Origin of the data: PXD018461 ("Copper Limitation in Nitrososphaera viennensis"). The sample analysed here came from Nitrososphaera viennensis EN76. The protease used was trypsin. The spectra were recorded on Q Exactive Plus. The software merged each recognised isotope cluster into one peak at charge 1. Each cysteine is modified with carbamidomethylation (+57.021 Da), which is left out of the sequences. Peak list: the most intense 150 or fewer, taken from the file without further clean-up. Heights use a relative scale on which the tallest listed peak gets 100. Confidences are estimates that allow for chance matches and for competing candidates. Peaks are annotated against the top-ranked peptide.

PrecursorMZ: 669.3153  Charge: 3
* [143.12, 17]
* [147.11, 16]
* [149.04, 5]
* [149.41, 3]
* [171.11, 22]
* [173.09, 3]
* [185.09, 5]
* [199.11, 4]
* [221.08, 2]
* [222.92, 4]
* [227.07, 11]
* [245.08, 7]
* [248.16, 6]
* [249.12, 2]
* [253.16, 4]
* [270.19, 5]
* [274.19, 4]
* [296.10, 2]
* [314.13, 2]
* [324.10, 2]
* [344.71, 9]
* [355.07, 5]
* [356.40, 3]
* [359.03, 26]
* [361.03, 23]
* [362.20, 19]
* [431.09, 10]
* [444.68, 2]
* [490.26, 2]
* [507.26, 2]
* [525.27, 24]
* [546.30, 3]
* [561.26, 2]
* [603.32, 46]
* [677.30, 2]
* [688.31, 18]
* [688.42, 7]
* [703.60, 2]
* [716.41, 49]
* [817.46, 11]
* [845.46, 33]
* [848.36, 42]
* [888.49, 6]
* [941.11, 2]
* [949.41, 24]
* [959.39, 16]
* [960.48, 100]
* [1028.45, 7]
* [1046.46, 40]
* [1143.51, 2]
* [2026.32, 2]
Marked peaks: y1+ +K = 147.11; y2+ +T = 248.16; y3+ +N = 362.20; y4+ +Y = 525.27; y6+ +CY = 848.36; y7+ +T = 949.41; y8+ +P = 1046.46; b2+ +LR = 270.19; b4+ +FE = 546.30; b5+ +G = 603.32; b6+ +I = 716.41; b7+ +E = 845.46; b8+ +D = 960.48; y3-NH3++ = 173.09; y4-H2O+ = 507.26; y8-H2O+ = 1028.45; b2-NH3+ = 253.16; a7+ = 817.46; int GI-CO = 143.12; int GI = 171.11; int PT = 199.11; int ED-H2O = 227.07; int ED = 245.08; int CY-CO = 296.10; int DPT = 314.13; int CY = 324.10
ID: LRFEGIEDPTCYYNTK
Match confidence: 0.99
Matched intensity: 75%
Source protein: Uncharacterized protein (NVIE_026520, A0A060HP90)
Taxon: Nitrososphaera viennensis
Observed mass: 2004.924 Da